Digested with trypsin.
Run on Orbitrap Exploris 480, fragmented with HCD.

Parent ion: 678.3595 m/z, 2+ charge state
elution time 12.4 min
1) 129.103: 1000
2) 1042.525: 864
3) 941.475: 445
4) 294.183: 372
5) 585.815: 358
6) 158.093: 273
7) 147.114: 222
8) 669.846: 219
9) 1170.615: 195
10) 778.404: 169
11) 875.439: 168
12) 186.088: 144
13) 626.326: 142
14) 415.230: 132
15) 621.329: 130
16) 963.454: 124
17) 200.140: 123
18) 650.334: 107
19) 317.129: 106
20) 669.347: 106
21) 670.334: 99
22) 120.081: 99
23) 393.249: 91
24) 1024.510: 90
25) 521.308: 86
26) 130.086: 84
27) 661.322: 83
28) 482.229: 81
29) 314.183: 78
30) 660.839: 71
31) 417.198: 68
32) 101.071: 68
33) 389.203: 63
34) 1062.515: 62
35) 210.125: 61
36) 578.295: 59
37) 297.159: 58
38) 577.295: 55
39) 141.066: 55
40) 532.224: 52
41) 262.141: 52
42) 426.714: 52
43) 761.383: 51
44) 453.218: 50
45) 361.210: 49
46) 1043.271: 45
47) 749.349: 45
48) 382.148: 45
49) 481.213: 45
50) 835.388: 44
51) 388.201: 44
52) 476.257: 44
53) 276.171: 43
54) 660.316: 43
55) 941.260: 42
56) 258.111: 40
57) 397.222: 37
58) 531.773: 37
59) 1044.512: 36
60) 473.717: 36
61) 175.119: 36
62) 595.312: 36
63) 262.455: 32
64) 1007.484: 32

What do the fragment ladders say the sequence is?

The 2+ precursor at m/z 678.3595 corresponds to a neutral mass of 1354.704 Da.

y series (read from the C-terminus; start 19.018, water plus a proton):
y1 147.114: +128.096 = K
y2 294.183: +147.069 = F
y3 393.249: +99.066 = V
y4 521.308: +128.059 = Q
y6 778.404: +257.096 = perhaps E + Q (order unknown)
y7 941.475: +163.071 = Y
y8 1042.525: +101.050 = T
y9 1170.615: +128.090 = K
Whole peptide (MH+) minus the last y ion: 185.10 = perhaps A + N, or G + K, or G + Q (order unknown)

b series, N-terminal end first, starting from the mass of a proton (1.007):
b2 186.088: +185.081 = perhaps A + N, or G + Q (order unknown)
b3 314.183: +128.095 = K
b4 415.230: +101.047 = T
b5 578.295: +163.065 = Y
b7 835.388: +257.093 = perhaps E + Q (order unknown)
b8 963.454: +128.066 = Q
b9 1062.515: +99.061 = V
Delta (MH+ - H2O - last b): 275.19 = an unassigned stretch

Putting the steps together: {185.081}KTY{257.093}QVFK. This is not a full sequence.

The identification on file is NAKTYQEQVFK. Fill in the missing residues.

NA accounts for the 185.081 gap (calc. 185.080).
QE accounts for the 257.093 gap (calc. 257.101).
The whole peptide comes to 1354.688 Da, against 1354.704 measured.

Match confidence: secure, 99%
Assignments: 147.114: y1 +K, 294.183: y2 +F, 393.249: y3 +V, 521.308: y4 +Q, 778.404: y6 +QE, 941.475: y7 +Y, 1042.525: y8 +T, 1170.615: y9 +K, 585.815: y9++, 621.329: y10++ +A, 186.088: b2 +NA, 314.183: b3 +K, 415.230: b4 +T, 578.295: b5 +Y, 835.388: b7 +QE, 963.454: b8 +Q, 482.229: b8++, 1062.515: b9 +V, 531.773: b9++, 129.103: y1-H2O, 130.086: y1-NH3, 276.171: y2-H2O, 761.383: y6-NH3, 1024.510: y8-H2O, 577.295: y9-NH3++, 297.159: b3-NH3, 397.222: b4-H2O, 473.717: b8-NH3++, 1044.512: b9-H2O, 158.093: a2, 669.347: p-H2O++, 669.846: p-NH3++, 200.140: AK internal, 258.111: QE internal, 101.071: immonium Q, 120.081: immonium F